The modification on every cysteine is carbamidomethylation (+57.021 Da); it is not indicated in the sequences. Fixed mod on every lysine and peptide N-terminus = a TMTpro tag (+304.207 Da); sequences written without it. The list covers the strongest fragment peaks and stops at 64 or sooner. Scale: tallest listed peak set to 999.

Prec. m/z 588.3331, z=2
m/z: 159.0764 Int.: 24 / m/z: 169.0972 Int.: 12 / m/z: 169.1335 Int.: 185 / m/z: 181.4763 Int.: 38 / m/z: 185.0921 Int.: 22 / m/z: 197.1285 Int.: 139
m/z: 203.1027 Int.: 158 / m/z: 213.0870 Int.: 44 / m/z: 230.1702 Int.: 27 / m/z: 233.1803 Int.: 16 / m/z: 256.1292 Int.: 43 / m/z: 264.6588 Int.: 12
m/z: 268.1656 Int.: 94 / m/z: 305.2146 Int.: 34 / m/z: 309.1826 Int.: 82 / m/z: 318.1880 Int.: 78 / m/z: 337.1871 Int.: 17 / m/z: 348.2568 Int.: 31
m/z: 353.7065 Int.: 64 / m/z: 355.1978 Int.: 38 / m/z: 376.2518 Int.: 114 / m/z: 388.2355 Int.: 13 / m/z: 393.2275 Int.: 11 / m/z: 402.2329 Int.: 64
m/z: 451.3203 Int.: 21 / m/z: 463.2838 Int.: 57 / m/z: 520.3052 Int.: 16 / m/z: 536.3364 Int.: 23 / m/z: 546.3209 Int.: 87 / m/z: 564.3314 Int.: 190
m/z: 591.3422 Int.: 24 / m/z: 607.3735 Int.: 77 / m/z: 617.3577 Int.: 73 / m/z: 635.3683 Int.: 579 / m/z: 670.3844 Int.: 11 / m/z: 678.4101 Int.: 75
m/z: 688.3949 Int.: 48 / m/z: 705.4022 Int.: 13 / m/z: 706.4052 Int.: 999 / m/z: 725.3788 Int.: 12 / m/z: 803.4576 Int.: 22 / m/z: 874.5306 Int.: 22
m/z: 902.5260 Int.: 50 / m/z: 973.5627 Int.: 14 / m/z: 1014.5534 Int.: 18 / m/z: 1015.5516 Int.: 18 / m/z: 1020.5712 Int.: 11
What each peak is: y2 +SP at 203.1027, b1 +A at 376.2518, b2 +S at 463.2838, b3 +T at 564.3314, b4 +A at 635.3683, b5 +A at 706.4052, b6 +P at 803.4576, b7 +V at 902.5260, b8 +A at 973.5627, y2-H2O at 185.0921, y3-H2O at 256.1292, y4-H2O at 355.1978, b3-H2O at 546.3209, b4-H2O at 617.3577, b5-H2O at 688.3949, a1 at 348.2568, a3 at 536.3364, a4 at 607.3735, a5 at 678.4101, a7 at 874.5306, internal-AS at 159.0764, internal-AP at 169.0972, internal-PV-CO at 169.1335, internal-PV at 197.1285, internal-APV at 268.1656, tag ion at 305.2146
Top hit: ASTAAPVASP
ID confidence: 99%
Modifications: only the fixed ones; Chemical formula: C45[13C]7H87N11[15N]2O17; Calculated monoisotopic mass: 1174.6518 Da; Error: -0.2 ppm; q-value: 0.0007; Species: Mus musculus; Termini: one end was not made by the enzyme

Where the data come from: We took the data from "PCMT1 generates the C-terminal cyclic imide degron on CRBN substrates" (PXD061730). Species listed for the study: Homo sapiens and Mus musculus. Sample details: run type: fraction series; material: hippocampus; tmt channels: wild type and Crbn knockout mice (4 each); fraction: 4. Proteolysis: trypsin. Instrument: Orbitrap Eclipse, HCD.